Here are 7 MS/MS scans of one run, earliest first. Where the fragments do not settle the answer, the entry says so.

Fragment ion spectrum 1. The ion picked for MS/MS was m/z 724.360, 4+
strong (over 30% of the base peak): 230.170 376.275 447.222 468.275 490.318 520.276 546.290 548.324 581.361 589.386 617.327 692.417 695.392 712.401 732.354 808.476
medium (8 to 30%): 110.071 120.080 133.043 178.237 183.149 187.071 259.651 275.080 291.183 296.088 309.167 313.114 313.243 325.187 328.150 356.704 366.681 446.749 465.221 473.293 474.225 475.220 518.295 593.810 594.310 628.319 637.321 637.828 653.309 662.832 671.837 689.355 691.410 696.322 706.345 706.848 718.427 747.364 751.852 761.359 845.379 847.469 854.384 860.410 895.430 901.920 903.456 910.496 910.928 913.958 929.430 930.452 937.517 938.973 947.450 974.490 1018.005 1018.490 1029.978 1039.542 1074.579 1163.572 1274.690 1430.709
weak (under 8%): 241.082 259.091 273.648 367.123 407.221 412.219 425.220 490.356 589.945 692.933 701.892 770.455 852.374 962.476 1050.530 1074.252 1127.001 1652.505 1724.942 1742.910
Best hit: (tmt)-THIMPTEFSSC(cam)PLNSDEEVNK(tmt) picked at isotope +1 - confident, 99%
Elemental formula: C118[13C]8H199N29[15N]2O42S2 | Cleavages seen: 13 of 20 | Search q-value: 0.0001 | Taxon: Felis catus | Residues whose order the peaks leave open: T1-H2, P5-T6, S10-L13, N14-D16
Explained peaks: 110.071 (immonium H), 120.080 (immonium F), 133.043 (immonium C(cam)), 230.170 (whole tag), 291.183 (b3^2+), 325.187 (int. PLN), 328.150 (int. PTE), 356.704 (b4^2+), 376.275 (y1), 412.219 (int. PLNS), 446.749 (b6-H2O^2+), 468.275 (b2), 473.293 (y2-NH3), 475.220 (int. PTEF), 490.318 (y2), 520.276 (b7^2+), 581.361 (b3), 589.386 (y3), 593.810 (b8^2+), 594.310 (b8^2+ isotope), 628.319 (b9-H2O^2+), 637.321 (b9^2+), 637.828 (b9^2+ isotope), 671.837 (b10-H2O^2+), 712.401 (b4), 718.427 (y4), 751.852 (b11-H2O^2+), 847.469 (y5), 910.496 (b6), 1039.542 (b7), 1163.572 (y8)

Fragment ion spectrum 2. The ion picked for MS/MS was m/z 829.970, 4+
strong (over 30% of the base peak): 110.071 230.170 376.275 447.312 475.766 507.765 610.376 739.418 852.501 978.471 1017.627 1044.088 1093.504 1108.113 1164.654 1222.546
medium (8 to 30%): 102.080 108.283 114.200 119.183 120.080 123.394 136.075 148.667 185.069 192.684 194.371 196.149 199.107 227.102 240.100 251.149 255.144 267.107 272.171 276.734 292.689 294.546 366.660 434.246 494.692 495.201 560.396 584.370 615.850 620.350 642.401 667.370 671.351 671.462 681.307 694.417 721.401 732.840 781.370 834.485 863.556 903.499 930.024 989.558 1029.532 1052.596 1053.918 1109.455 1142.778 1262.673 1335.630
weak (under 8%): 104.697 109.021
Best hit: EALEK(tmt)TEK(tmt)QLETIDQLHLEYAK(tmt) - probable, 90%
Elemental formula: C140[13C]12H249N32[15N]3O46 | Cleavages seen: 10 of 21 | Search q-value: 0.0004 | Taxon: Felis catus | Residues whose order the peaks leave open: E1-K8, Q9-T12, I13-D14
Explained peaks: 110.071 (immonium H), 136.075 (immonium Y), 230.170 (whole tag), 251.149 (int. LH), 376.275 (y1), 447.312 (y2), 610.376 (y3), 615.850 (y8^2+), 620.350 (b12^3+), 694.417 (b8^2+), 721.401 (y4-H2O), 739.418 (y4), 834.485 (y5-H2O), 852.501 (y5), 930.024 (b12^2+), 989.558 (y6), 1044.088 (b14^2+), 1108.113 (b15^2+), 1164.654 (b16^2+)

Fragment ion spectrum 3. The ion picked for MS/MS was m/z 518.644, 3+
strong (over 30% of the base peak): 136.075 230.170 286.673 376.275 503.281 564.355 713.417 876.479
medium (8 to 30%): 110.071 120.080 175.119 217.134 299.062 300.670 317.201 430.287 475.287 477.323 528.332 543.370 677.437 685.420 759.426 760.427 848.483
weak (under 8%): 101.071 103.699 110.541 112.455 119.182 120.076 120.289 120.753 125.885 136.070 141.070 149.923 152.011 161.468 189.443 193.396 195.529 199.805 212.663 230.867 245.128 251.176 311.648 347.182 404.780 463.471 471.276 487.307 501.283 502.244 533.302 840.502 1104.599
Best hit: (tmt)-SWPLYLSTK(tmt) picked at isotope +1 - confident, 99%
Elemental formula: C69[13C]8H119N13[15N]2O18 | Cleavages seen: 7 of 8 | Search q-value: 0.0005 | Taxon: Felis catus | Residues whose order the peaks leave open: P3-L4
Explained peaks: 136.075 (immonium Y), 230.170 (whole tag), 317.201 (b1), 376.275 (y1), 475.287 (a2), 477.323 (y2), 503.281 (b2), 564.355 (y3), 677.437 (y4), 685.420 (a4), 713.417 (b4), 840.502 (y5), 848.483 (a5), 876.479 (b5)

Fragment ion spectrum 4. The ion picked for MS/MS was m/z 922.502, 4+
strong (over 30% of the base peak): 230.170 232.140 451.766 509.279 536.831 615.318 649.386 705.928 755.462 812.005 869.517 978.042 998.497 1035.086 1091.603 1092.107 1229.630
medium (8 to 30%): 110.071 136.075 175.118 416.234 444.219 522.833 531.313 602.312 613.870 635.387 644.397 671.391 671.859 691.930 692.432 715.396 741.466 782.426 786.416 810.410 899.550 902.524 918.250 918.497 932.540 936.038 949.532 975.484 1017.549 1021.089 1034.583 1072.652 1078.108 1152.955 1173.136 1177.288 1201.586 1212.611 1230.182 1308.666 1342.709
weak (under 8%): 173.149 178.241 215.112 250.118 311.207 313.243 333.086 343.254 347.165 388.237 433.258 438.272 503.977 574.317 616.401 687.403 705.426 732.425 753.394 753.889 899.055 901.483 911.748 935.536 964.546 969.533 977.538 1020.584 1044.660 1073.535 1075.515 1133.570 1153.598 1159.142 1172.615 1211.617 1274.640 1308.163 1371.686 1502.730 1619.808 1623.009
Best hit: (tmt)-GEWIK(tmt)PGAIVIDC(cam)GINYIPDDTK(tmt)PN(deam)GR - confident, 99%
Elemental formula: C157[13C]12H267N38[15N]3O48S | Cleavages seen: 22 of 26 | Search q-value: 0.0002 | Taxon: Felis catus | Residues whose order the peaks leave open: G1-E2, P6-G7, P19-D20, T22-K23
Explained peaks: 136.075 (immonium Y), 175.118 (y1), 215.112 (y2-NH3), 230.170 (whole tag), 232.140 (y2), 333.086 (int. DC(cam)G), 347.165 (y3), 388.237 (a2), 416.234 (b2), 438.272 (int. PGAIV), 444.219 (y4), 451.766 (y6^2+), 509.279 (y7^2+), 536.831 (b5^2+), 574.317 (a3), 602.312 (b3), 613.870 (b7^2+), 615.318 (y9^2+), 649.386 (b8^2+), 671.391 (int. DTK(tmt)P), 671.859 (y10^2+), 687.403 (a4), 705.928 (b9^2+), 715.396 (b4), 753.394 (y11^2+), 753.889 (y11^2+ isotope), 755.462 (b10^2+), 786.416 (int. PDDTK(tmt)), 810.410 (y12^2+), 812.005 (b11^2+), 869.517 (b12^2+), 902.524 (y6), 918.250 (precursor-NH3^4+), 918.497 (precursor-NH3^4+ isotope), 949.532 (b13^2+), 969.533 (b14-NH3^2+), 975.484 (y15^2+), 978.042 (b14^2+), 1017.549 (y7), 1034.583 (b15^2+), 1035.086 (b15^2+ isotope), 1044.660 (a5), 1072.652 (b5), 1091.603 (b16^2+), 1092.107 (b16^2+ isotope), 1173.136 (b17^2+), 1211.617 (y9-H2O), 1212.611 (y9-NH3), 1229.630 (y9), 1308.163 (y22^2+), 1308.666 (y22^2+ isotope), 1342.709 (y10), 1619.808 (y12), 1623.009 (b11)

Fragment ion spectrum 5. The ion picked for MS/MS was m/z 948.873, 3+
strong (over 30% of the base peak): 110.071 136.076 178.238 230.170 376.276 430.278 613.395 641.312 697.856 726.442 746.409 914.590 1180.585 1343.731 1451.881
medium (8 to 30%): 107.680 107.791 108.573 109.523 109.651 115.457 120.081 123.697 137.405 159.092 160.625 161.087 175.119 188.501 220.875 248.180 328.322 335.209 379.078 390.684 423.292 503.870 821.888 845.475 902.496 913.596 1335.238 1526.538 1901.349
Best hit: (tmt)-GMNTLVGYDLVPEPK(tmt)IIDAALR picked at isotope +1 - probable, 90%
Elemental formula: C123[13C]8H217N29[15N]2O36S | Cleavages seen: 8 of 21 | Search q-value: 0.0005 | Taxon: Felis catus | Residues whose order the peaks leave open: G1-L5, Y8-D9, L10-V11, P12-E13, P14-D18, A19-L21
Explained peaks: 136.076 (immonium Y), 175.119 (y1), 230.170 (whole tag), 430.278 (y4), 613.395 (y9^2+), 726.442 (y11^2+), 746.409 (b5), 845.475 (b6), 902.496 (b7), 1180.585 (b9), 1451.881 (y11)

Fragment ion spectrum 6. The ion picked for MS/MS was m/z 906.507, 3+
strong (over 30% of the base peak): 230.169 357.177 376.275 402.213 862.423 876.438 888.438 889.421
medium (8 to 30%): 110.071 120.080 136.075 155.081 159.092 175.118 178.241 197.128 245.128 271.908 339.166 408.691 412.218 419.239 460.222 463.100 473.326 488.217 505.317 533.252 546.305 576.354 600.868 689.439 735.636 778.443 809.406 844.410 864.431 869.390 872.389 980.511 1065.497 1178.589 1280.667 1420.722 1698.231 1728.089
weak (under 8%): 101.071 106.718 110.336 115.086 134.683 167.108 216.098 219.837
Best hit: AWRDPNEPVLLEEPVVLALAEK(tmt) - probable, 90%
Elemental formula: C122[13C]4H202N29[15N]O36 | Cleavages seen: 8 of 21 | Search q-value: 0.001 | Taxon: Felis catus | Residues whose order the peaks leave open: A1-E7, P8-V9, L11-E12, E13-A18
Explained peaks: 159.092 (immonium W), 230.169 (whole tag), 376.275 (y1), 505.317 (y2), 533.252 (b9^2+), 576.354 (y3), 689.439 (y4), 864.431 (b15-H2O^2+), 869.390 (b7), 1065.497 (b9), 1178.589 (b10), 1420.722 (b12)

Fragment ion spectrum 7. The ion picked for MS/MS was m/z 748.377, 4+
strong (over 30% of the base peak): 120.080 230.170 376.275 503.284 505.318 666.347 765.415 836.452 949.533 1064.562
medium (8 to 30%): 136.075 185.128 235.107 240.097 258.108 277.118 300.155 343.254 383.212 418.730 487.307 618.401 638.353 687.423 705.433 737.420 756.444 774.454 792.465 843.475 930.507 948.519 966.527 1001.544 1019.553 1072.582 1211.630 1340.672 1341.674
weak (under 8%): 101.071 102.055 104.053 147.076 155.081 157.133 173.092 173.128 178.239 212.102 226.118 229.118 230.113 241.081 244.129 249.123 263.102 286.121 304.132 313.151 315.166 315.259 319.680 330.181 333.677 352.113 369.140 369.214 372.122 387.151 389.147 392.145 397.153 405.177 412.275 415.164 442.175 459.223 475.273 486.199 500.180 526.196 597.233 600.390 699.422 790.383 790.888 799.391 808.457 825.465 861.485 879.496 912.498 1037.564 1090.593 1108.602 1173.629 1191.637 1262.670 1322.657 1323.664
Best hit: unidentified

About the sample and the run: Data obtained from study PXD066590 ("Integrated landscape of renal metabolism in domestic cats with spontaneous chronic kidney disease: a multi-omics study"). Origin (species): Felis catus. Sample details: material: kidney medulla. Enzyme used for proteolysis: trypsin. Data acquired on Orbitrap Fusion Lumos.